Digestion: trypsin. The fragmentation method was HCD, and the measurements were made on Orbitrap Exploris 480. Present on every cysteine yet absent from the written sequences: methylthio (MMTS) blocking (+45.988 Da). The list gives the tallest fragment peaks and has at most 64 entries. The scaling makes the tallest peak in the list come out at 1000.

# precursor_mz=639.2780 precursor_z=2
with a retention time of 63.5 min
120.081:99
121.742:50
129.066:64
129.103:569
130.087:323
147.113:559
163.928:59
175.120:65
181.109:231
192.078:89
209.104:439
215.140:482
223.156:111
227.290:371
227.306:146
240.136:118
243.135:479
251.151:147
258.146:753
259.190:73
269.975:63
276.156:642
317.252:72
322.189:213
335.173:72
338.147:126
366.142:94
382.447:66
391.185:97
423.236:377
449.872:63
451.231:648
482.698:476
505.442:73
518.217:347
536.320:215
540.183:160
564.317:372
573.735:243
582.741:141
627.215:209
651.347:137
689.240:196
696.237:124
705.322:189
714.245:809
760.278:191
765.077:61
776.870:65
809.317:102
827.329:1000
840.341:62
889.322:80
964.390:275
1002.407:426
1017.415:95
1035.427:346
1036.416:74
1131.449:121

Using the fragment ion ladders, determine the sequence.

From precursor m/z 639.2780 and charge 2+, the neutral mass comes to 1276.541 Da.

y series from the C-terminal end, starting value H2O + H+ (19.018):
y1 147.113: +128.095 = K
y2 276.156: +129.043 = E
y3 391.185: +115.029 = D
y4 540.183: +148.998 = C(+45.99)
y5 627.215: +87.032 = S
y6 714.245: +87.030 = S
y7 827.329: +113.084 = L/I
y8 964.390: +137.061 = H
y9 1035.427: +71.037 = A
Gap from the last y ion to MH+: 242.12 = a gap (could be E + L/I, or K + N, in either order)

Reading the b ions from the N-terminus, with a proton (1.007) as the start:
b2 243.135: +242.128 = a gap (could be E + L/I, or K + N, in either order)
b4 451.231: +208.096 = a gap (could be A + H, in either order)
b5 564.317: +113.086 = L/I
b6 651.347: +87.030 = S
b 1002.407: +351.060 = a gap, left open
b 1131.449: +129.042 = E
From the final b ion to the full peptide (MH+, water subtracted): 128.09 = K

Putting the steps together: [242.128 Da]AHLSSCDEK. This is not a full sequence. Read L as L or I.

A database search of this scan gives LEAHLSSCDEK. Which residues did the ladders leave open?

242.128: LE, 242.127 by calculation
Calculated mass 1276.543 Da; observed 1276.541 Da.

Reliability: 99%
Matched peaks: 147.113 y1, 276.156 y2, 391.185 y3, 540.183 y4, 627.215 y5, 714.245 y6, 827.329 y7, 964.390 y8, 482.698 y8++, 1035.427 y9, 518.217 y9++, 582.741 y10++, 243.135 b2, 451.231 b4, 564.317 b5, 651.347 b6, 1002.407 b9, 1131.449 b10, 129.103 y1-H2O, 130.087 y1-NH3, 258.146 y2-H2O, 696.237 y6-H2O, 809.317 y7-H2O, 1017.415 y9-H2O, 573.735 y10-H2O++, 215.140 a2, 423.236 a4, 536.320 a5, 181.109 internal AH-CO, 209.104 internal AH, 223.156 internal HL-CO, 251.151 internal HL, 322.189 internal AHL, 338.147 internal EAH